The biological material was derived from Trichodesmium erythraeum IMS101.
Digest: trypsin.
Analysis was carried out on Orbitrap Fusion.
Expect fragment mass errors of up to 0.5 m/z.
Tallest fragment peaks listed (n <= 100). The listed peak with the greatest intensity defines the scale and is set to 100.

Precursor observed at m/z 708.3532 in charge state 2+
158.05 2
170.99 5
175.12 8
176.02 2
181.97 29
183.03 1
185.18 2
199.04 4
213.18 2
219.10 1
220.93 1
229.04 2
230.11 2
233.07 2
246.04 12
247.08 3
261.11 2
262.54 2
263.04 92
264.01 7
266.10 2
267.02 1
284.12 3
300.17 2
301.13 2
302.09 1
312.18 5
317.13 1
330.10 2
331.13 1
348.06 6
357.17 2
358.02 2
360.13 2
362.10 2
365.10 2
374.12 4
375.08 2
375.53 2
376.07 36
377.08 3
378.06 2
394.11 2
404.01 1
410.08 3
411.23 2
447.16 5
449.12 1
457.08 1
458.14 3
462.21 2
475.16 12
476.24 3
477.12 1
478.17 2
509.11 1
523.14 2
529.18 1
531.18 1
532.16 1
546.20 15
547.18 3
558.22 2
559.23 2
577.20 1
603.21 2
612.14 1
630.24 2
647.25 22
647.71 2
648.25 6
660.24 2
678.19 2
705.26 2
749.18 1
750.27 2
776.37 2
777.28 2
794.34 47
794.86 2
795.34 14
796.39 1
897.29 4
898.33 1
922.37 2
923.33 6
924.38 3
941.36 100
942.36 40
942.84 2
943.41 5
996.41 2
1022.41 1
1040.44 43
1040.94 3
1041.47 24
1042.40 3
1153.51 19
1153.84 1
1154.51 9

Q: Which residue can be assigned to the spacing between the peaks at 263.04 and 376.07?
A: A residue mass of 113.08, that of leucine or isoleucine (L/I), matches the observed gap of 113.03.

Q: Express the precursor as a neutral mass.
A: 1414.692 Da, calculated as (m/z − 1.00728) × 2.

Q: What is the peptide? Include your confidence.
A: DM(ox)IVFFTATGAAR
P(correct): 99%
Not ruled out: none

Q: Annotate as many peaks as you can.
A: 175.12 y1, 229.04 y2-NH3, 246.04 y2, 263.04 b2, 348.06 a3, 357.17 y4-NH3, 358.02 b3-H2O, 374.12 y4, 376.07 b3, 377.08 b3 13C, 447.16 a4, 475.16 b4 or y5, 546.20 y6, 547.18 y6 13C, 630.24 y7-NH3, 647.25 y7, 776.37 y8-H2O, 794.34 y8, 941.36 y9, 942.36 y9 13C, 1040.44 y10, 1042.40 b9, 1153.51 y11

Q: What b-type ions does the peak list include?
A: b2, b3 and b9.